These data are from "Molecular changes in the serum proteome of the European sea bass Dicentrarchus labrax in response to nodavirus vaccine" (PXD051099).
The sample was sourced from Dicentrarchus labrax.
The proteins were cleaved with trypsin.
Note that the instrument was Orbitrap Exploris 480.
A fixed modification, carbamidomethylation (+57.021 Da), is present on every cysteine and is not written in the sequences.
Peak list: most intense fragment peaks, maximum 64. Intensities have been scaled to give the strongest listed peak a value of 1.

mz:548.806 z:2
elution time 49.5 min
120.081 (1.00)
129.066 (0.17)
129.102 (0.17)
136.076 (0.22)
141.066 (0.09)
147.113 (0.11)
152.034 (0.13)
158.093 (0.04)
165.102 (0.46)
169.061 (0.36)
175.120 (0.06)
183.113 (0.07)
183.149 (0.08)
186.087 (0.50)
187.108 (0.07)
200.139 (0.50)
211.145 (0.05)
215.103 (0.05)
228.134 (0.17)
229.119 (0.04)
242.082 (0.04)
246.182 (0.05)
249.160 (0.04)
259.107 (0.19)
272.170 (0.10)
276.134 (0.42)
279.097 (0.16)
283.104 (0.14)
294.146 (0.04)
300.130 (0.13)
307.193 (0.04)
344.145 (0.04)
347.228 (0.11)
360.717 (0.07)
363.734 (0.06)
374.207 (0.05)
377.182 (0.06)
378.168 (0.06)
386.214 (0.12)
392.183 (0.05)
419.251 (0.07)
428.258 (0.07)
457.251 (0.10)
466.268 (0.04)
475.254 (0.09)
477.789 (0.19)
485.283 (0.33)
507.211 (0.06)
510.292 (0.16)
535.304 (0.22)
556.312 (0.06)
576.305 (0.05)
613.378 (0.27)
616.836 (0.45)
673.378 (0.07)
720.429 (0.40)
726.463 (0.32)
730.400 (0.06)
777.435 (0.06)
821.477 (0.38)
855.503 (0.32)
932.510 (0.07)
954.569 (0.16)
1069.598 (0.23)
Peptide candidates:
#1 FQTPIYTVK - 99%
Explained intensity: 34%
Bond coverage: 6 of 8
Source protein: Vitellogenin domain-containing protein (apobb.1, A0A8C4GX89)
Location: 2589-2597
Stretches of unproven order: F1-Q2, P4-I5
Fragment matches:
m/z 120.081: imm. F
m/z 129.102: y(1)-H2O
m/z 136.076: imm. Y
m/z 147.113: y(1)
m/z 246.182: y(2)
m/z 259.107: b(2)-NH3
m/z 276.134: b(2)
m/z 347.228: y(3)
m/z 360.717: y(6)++
m/z 374.207: internal-PIY
m/z 377.182: b(3)
m/z 466.268: y(8)-H2O++
m/z 475.254: internal-TPIY
m/z 510.292: y(4)
m/z 720.429: y(6)
m/z 821.477: y(7)
m/z 932.510: y(8)-NH3
Another precursor seems to contribute: GQNIYDVELKVNPR (3+, m/z 548.96): y(1) 175.120, b(2) 186.087, y(2) 272.170, b(3) 300.130, y(3) 386.214, y(4) 485.283, y(5) 613.378, y(6) 726.463, y(7) 855.503, y(8) 954.569, y(9) 1069.598